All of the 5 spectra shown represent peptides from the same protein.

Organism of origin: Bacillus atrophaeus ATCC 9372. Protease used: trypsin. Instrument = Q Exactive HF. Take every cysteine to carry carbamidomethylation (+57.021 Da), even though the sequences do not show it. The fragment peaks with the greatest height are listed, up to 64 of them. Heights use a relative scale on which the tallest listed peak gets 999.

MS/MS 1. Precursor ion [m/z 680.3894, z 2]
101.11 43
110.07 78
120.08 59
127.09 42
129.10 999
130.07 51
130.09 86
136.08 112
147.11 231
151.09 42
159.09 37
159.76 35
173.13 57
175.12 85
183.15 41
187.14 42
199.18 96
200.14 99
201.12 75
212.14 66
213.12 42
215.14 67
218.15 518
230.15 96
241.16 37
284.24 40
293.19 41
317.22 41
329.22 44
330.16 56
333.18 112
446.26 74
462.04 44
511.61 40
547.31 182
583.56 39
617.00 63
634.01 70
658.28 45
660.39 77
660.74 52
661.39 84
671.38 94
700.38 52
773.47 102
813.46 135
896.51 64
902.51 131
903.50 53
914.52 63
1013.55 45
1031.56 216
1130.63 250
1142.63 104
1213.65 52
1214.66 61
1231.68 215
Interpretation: KTVEELITLDAK
Assignment confidence: firm, 99%
Fragment assignments: 101.11 a(1), 129.10 y(1)-H2O, 130.09 y(1)-NH3, 147.11 y(1), 187.14 IT-CO internal, 200.14 y(2)-H2O, 201.12 y(2)-NH3, 212.14 b(2)-H2O, 213.12 b(2)-NH3, 215.14 IT internal, 218.15 y(2), 230.15 b(2), 329.22 b(3), 330.16 TVE internal, 333.18 y(3), 446.26 y(4), 547.31 y(5), 660.39 y(6), 671.38 p-H2O++, 700.38 b(6), 773.47 y(7), 813.46 b(7), 896.51 b(8)-H2O, 902.51 y(8), 914.52 b(8), 1013.55 y(9)-H2O, 1031.56 y(9), 1130.63 y(10), 1142.63 b(10), 1213.65 b(11), 1214.66 y(11)-NH3, 1231.68 y(11)

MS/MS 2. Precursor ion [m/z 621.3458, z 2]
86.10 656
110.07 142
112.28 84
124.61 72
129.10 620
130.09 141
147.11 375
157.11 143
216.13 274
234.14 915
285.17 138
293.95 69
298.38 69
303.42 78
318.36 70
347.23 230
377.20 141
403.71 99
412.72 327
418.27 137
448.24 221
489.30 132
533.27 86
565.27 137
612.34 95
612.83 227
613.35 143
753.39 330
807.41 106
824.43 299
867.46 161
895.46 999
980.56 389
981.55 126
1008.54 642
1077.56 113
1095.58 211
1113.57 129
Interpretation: RQPELEAALSK
Assignment confidence: firm, 99%
Fragment assignments: 86.10 immonium L/I, 129.10 y(1)-H2O, 130.09 y(1)-NH3, 147.11 y(1), 216.13 y(2)-H2O, 234.14 y(2), 285.17 b(2), 347.23 y(3), 377.20 b(6)++, 403.71 b(7)-H2O++, 412.72 b(7)++, 418.27 y(4), 448.24 b(8)++, 489.30 y(5), 612.34 p-H2O++, 612.83 p-NH3++, 753.39 b(6), 824.43 b(7), 895.46 b(8), 1008.54 b(9), 1077.56 b(10)-H2O, 1095.58 b(10)

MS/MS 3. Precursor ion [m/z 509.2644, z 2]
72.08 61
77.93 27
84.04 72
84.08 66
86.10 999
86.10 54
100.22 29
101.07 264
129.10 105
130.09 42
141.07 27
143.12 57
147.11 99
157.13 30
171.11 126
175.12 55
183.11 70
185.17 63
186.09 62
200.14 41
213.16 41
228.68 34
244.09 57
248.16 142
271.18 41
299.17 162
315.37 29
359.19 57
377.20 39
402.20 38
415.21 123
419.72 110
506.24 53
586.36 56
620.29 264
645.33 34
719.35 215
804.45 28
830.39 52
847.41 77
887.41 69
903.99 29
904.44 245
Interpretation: LGQVNEETK
Assignment confidence: firm, 99%
Fragment assignments: 72.08 immonium V, 84.04 immonium E-H2O, 84.08 immonium K-NH3, 86.10 immonium L/I, 101.07 immonium Q, 129.10 y(1)-H2O, 130.09 y(1)-NH3, 143.12 a(2), 147.11 y(1), 171.11 b(2), 186.09 GQ internal, 244.09 NE internal, 248.16 y(2), 271.18 a(3), 299.17 b(3), 359.19 y(3)-H2O, 377.20 y(3), 415.21 y(7)-H2O++, 506.24 y(4), 620.29 y(5), 719.35 y(6), 830.39 y(7)-NH3, 847.41 y(7), 887.41 y(8)-NH3, 904.44 y(8)

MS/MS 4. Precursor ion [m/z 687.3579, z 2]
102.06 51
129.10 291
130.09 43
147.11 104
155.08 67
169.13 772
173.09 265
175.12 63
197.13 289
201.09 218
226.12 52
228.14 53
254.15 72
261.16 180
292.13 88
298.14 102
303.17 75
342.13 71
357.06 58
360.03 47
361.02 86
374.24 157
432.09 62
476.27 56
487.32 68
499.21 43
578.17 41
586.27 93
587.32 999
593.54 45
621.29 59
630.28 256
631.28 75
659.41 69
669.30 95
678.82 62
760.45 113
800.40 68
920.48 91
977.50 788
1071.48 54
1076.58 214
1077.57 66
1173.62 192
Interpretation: AEPVGCTATILNK
Assignment confidence: firm, 99%
Fragment assignments: 102.06 immonium E, 129.10 y(1)-H2O, 130.09 y(1)-NH3, 147.11 y(1), 169.13 PV-CO internal, 173.09 a(2), 197.13 PV internal, 201.09 b(2), 228.14 LN internal, 254.15 PVG internal, 261.16 y(2), 298.14 b(3), 374.24 y(3), 487.32 y(4), 586.27 PVGCTA internal, 587.32 y(11)++, 659.41 y(6), 760.45 y(7), 920.48 y(8), 977.50 y(9), 1076.58 y(10), 1173.62 y(11)

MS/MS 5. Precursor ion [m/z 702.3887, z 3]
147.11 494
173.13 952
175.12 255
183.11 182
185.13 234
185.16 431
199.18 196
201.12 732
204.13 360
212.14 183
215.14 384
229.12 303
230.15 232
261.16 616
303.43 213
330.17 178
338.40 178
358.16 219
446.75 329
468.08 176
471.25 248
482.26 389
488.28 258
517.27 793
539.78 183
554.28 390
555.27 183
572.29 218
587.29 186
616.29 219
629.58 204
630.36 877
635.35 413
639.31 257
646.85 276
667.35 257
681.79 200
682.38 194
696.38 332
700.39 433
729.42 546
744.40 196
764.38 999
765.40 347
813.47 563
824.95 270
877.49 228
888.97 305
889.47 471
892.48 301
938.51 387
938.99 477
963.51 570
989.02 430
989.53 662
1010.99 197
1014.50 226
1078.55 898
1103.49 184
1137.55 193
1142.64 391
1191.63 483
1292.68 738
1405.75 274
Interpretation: KTVEELITLDAKEFNLGGK
Assignment confidence: firm, 99%
Fragment assignments: 147.11 y(1), 173.13 TV-CO internal, 183.11 TV-H2O internal, 201.12 TV internal, 204.13 y(2), 212.14 b(2)-H2O, 215.14 IT internal, 229.12 VE internal, 230.15 b(2), 261.16 y(3), 330.17 TVE internal, 358.16 VEE internal, 446.75 y(8)++, 471.25 VEEL internal, 482.26 y(9)++, 488.28 y(5), 539.78 y(10)++, 587.29 b(5), 635.35 y(6), 646.85 y(12)++, 682.38 b(6)-H2O, 696.38 p-H2O+++, 700.39 b(6), 764.38 y(7), 813.47 b(7), 888.97 y(16)++, 889.47 y(16)++ 13C, 892.48 y(8), 938.51 y(17)++, 963.51 y(9), 989.02 y(18)++, 989.53 y(18)++ 13C, 1078.55 y(10), 1142.64 b(10), 1191.63 y(11), 1292.68 y(12), 1405.75 y(13)

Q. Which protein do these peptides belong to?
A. Probable manganese-dependent inorganic pyrophosphatase (ppaC, A0ABM5M2X3).

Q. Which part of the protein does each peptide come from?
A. LGQVNEETK (39-47), AEPVGCTATILNK (113-125), KTVEELITLDAK (194-205), KTVEELITLDAKEFNLGGK (194-212), RQPELEAALSK (230-240).

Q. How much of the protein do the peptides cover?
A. Residue count: 52 covered of 309 total (17%).